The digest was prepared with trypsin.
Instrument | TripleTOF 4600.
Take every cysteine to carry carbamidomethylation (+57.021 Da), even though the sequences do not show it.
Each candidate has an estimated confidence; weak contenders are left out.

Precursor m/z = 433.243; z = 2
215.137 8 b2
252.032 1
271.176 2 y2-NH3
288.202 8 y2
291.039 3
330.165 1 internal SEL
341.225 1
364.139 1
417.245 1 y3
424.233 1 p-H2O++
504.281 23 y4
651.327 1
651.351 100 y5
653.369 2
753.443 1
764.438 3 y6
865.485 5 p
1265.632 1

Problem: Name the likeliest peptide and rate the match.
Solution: TLFSELR, 99%